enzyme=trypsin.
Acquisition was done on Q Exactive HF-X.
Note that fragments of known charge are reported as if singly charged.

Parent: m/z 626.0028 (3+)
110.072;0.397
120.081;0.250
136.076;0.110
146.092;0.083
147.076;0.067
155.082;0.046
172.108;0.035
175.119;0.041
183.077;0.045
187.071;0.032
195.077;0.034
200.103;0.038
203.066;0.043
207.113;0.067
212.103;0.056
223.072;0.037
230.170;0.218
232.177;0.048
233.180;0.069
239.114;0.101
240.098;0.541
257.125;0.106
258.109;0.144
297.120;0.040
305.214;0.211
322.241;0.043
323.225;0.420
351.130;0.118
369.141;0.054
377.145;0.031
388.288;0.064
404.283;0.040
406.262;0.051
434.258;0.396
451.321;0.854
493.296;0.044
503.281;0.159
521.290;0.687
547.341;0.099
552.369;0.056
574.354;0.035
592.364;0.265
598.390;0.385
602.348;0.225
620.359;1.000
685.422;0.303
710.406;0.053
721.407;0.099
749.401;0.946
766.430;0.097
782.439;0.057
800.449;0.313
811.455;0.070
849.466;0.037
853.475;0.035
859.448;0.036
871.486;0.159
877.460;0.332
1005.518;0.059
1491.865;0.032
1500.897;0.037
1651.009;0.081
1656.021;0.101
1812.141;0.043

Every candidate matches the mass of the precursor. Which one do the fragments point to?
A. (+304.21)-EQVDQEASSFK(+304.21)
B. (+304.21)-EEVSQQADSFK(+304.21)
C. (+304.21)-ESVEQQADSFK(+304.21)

The answer is C. Counting the matched b and y ions gives 4 for A, 9 for B and 11 for C.

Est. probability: 99%
Fragment annotation:
mz,ion
451.321,y1 +K(+304.21)
598.390,y2 +F
685.422,y3 +S
800.449,y4 +D
871.486,y5 +A
434.258,b1 +(+304.21)-E
521.290,b2 +S
620.359,b3 +V
749.401,b4 +E
877.460,b5 +Q
1005.518,b6 +Q
782.439,y4-H2O
853.475,y5-H2O
503.281,b2-H2O
602.348,b3-H2O
859.448,b5-H2O
406.262,a1
493.296,a2
592.364,a3
721.407,a4
849.466,a5
172.108,QA-CO internal
187.071,AD internal
200.103,QA internal
203.066,DS internal
240.098,EQ-H2O internal
257.125,QQ internal
258.109,EQ internal
120.081,imm F
305.214,whole tag